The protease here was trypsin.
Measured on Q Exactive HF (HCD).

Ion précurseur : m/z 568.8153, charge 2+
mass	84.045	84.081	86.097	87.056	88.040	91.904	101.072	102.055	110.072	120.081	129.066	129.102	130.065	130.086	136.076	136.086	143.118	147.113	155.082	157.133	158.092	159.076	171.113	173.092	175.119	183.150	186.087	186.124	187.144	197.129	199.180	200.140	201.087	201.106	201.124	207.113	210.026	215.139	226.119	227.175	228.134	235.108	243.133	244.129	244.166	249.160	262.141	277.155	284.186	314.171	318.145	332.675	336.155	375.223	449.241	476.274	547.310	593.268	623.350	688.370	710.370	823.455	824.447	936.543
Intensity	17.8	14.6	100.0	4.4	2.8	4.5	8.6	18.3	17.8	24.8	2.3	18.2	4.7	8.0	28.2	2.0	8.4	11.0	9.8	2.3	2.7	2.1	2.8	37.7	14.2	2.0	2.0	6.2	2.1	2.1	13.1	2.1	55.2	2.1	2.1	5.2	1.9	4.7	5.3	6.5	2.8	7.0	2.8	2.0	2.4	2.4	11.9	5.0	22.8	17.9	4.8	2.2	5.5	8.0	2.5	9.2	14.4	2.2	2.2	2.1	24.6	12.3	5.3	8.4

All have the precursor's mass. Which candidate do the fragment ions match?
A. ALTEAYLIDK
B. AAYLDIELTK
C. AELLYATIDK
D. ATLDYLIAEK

AELLYATIDK, labeled C. Matched b and y ions: 3 for A, 1 for B, 10 for C and 2 for D.

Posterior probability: 99%
Assignments: {"imm L/I": 86.10, "b2": 201.09, "a2": 173.09, "imm Y": 136.08, "y6": 710.37, "imm E": 102.06, "y1-H2O": 129.10, "b3": 314.17, "imm E-H2O": 84.05, "imm K-NH3": 84.08, "y5": 547.31, "internal-LL-CO": 199.18, "y7": 823.46, "y2": 262.14, "y1": 147.11, "y4": 476.27, "y8": 936.54, "y1-NH3": 130.09, "y3": 375.22, "internal-YA": 235.11, "internal-LL": 227.18, "internal-YAT": 336.16, "internal-YA-CO": 207.11, "internal-LY": 277.16, "internal-YAT-H2O": 318.15, "internal-TI": 215.14, "internal-EL": 243.13, "imm D": 88.04, "internal-LYAT": 449.24, "internal-LY-CO": 249.16, "internal-TI-H2O": 197.13, "internal-TI-CO": 187.14, "y2-H2O": 244.13}